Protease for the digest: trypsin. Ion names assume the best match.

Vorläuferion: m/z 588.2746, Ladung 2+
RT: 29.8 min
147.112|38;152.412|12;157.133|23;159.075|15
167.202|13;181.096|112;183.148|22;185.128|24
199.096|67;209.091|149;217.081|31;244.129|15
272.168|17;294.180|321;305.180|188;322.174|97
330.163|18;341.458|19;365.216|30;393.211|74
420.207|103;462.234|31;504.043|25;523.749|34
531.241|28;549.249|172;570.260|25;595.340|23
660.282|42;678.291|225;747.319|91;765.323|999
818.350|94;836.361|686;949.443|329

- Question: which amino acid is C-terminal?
  Lysine, symbol K.

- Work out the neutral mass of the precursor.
  First m/z − 1.00728, then × 2: 1174.535 Da.

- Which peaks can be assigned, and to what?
  147.112 -> y1 +K, 305.180 -> y3 +GT, 420.207 -> y4 +D, 549.249 -> y5 +E, 678.291 -> y6 +E, 765.323 -> y7 +S, 836.361 -> y8 +A, 949.443 -> y9 +L, 523.749 -> y10^2+ +P, 531.241 -> y5-18, 660.282 -> y6-18, 747.319 -> y7-18, 818.350 -> y8-18, 209.091 -> b2-18, 322.174 -> b3-18, 393.211 -> b4-18, 157.133 -> int(LA-28), 159.075 -> int(AS), 185.128 -> int(LA), 217.081 -> int(SE)

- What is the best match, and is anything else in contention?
  1. EPLASEEDGTK, 99%

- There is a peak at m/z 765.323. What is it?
  m/z 765.323 = y7; the last 7 residues (SEEDGTK), charge 1+.

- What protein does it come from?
  Spliceosome associated protein-like (F17L22.120, Q9SVT1), residues 105 to 115 (other genes whose proteins hold it: 3).

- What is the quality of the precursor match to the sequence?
  Calc. m/z 588.2750, error -0.6 ppm.

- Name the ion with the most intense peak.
  Assignment for m/z 765.323: y7, i.e. the last 7 residues (SEEDGTK), charge 1+.